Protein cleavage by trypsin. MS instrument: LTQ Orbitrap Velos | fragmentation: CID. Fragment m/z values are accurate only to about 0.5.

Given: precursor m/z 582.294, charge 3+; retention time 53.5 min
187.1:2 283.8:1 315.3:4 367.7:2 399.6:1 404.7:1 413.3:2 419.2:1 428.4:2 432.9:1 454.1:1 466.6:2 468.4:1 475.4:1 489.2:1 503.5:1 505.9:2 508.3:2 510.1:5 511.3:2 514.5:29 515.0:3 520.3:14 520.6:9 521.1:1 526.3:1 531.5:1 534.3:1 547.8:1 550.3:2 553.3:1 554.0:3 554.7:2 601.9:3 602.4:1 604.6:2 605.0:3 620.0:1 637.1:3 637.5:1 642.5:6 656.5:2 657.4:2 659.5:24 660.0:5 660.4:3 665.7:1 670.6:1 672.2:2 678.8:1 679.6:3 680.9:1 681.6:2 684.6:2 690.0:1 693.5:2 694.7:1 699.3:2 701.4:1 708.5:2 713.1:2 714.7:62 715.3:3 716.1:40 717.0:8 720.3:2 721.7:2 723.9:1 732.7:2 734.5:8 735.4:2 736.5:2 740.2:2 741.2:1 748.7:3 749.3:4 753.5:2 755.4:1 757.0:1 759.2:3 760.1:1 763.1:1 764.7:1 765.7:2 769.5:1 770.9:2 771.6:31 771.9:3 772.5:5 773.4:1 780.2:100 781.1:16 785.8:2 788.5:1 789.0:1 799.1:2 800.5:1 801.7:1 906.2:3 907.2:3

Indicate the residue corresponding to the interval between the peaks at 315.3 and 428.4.
The difference is 113.1, which corresponds to leucine or isoleucine (L/I), residue mass 113.1.

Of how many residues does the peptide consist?
Number of residues: 15.

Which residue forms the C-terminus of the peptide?
Arginine, i.e. R.

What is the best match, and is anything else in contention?
SVQLDALHFPAFEDR
Probability correct: 99%

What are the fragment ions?
y13++	780.2
y12++	716.1
y13-H2O+++	514.5
y11++	659.5
y13+++	520.3
y6	734.5
y8++	510.1
b3	315.3
y10++	601.9
y6 M+1	735.4
b2	187.1
b4	428.4

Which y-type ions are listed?
y6, y8, y10, y11, y12 and y13.